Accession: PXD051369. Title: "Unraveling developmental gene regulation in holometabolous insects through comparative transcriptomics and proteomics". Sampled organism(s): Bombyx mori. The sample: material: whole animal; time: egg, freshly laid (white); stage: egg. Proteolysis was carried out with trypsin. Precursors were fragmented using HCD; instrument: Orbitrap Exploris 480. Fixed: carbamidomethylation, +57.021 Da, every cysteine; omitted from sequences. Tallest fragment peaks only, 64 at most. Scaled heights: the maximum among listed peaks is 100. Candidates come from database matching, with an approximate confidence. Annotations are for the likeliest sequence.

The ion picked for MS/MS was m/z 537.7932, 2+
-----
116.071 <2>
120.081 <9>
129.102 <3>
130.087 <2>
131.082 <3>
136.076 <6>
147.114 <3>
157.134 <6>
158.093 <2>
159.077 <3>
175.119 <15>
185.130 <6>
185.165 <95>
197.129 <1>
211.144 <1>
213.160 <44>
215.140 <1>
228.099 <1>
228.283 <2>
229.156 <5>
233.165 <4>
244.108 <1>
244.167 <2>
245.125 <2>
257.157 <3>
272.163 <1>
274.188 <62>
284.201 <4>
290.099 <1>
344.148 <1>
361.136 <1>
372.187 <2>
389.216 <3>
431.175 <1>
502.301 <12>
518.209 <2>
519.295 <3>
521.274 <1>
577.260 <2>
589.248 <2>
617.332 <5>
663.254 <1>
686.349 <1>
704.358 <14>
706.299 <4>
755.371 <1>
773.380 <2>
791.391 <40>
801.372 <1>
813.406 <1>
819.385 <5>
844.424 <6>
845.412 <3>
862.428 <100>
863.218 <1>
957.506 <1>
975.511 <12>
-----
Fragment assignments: y1 +R at 175.119; y2 +V at 274.188; y3 +D at 389.216; y4 +L at 502.301; y5 +D at 617.332; y6 +S at 704.358; y7 +S at 791.391; y8 +A at 862.428; y9 +L at 975.511; b2 +VL at 213.160; y1-NH3 at 158.093; y3-NH3 at 372.187; y6-H2O at 686.349; y7-H2O at 773.380; y8-H2O at 844.424; y9-H2O at 957.506; a2 at 185.165; int AS-CO at 131.082; int LA-CO at 157.134; int AS at 159.077; int LA at 185.130; int LAS at 272.163; int SSD at 290.099; int DLD at 344.148; int ASSD at 361.136; int SDLD at 431.175
Peptide: VLASSDLDVR
Assignment confidence: 0.99
Mass error: +0.1 ppm
Share of listed intensity explained: 84%
Bond coverage: 9 of 9
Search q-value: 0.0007
Neutral mass: 1073.572 Da
Residues whose order the peaks leave open: none